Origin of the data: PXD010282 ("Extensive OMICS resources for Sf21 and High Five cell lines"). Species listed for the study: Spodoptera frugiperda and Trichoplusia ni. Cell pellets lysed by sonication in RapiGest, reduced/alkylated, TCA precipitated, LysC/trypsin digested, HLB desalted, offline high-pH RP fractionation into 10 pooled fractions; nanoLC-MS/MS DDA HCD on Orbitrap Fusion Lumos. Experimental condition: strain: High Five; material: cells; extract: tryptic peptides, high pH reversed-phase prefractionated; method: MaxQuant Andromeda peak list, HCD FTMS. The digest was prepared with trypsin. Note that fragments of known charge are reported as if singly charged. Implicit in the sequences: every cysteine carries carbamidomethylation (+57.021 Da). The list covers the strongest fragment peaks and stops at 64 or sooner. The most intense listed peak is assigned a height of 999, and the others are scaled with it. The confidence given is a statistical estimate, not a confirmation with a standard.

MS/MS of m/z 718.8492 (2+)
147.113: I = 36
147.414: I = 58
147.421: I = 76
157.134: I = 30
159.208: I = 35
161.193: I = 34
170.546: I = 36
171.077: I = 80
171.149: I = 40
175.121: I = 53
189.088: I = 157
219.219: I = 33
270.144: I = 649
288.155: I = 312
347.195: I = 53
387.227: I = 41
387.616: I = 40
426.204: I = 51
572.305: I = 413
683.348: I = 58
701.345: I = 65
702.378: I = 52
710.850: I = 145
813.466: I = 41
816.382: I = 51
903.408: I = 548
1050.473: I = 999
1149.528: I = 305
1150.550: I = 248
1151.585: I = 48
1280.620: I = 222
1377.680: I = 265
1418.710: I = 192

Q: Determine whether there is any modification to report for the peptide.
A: No, none.

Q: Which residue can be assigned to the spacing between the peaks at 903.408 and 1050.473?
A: That is a gap of 147.065, so it matches phenylalanine (F) (residue mass 147.068).

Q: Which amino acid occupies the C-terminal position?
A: The residue is lysine (K).

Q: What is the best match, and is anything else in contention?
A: STVVFSDEPQAEK, probability 99%

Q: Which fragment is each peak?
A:
  147.113 y1
  171.077 b2-H2O
  189.088 b2
  270.144 b3-H2O
  288.155 b3
  347.195 y3
  387.227 b4
  572.305 y5
  683.348 y6-H2O
  701.345 y6
  816.382 y7
  903.408 y8
  1050.473 y9
  1149.528 y10